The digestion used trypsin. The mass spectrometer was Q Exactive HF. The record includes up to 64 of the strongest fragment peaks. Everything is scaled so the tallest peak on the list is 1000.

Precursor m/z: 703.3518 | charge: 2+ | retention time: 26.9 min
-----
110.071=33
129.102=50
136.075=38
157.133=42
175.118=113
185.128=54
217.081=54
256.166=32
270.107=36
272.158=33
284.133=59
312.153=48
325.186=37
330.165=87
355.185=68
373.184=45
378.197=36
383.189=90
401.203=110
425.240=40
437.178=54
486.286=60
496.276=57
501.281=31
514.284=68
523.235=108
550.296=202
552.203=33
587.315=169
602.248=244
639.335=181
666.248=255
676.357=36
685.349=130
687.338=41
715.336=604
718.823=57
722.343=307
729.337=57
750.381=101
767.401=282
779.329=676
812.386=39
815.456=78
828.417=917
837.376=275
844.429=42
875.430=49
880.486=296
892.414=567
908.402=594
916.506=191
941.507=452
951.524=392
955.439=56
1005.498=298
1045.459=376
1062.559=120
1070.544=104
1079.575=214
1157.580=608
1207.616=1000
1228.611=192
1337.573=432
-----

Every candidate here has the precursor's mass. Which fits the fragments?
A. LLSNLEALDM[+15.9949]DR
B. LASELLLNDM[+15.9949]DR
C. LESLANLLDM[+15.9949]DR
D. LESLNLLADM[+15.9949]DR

Option B: LASELLLNDM[+15.9949]DR.

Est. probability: 0.99
Matched peaks:
175.118 y1
437.178 y3
552.203 y4
666.248 y5
779.329 y6
892.414 y7
1005.498 y8
185.128 b2
272.158 b3
401.203 b4
514.284 b5
373.184 y3-CH4SO
602.248 y5-CH4SO
715.336 y6-CH4SO
828.417 y7-CH4SO
1070.544 y9-CH4SO
1157.580 y10-CH4SO
1228.611 y11-CH4SO
383.189 b4-H2O
496.276 b5-H2O
157.133 a2
312.153 int. SEL-H2O
330.165 int. SEL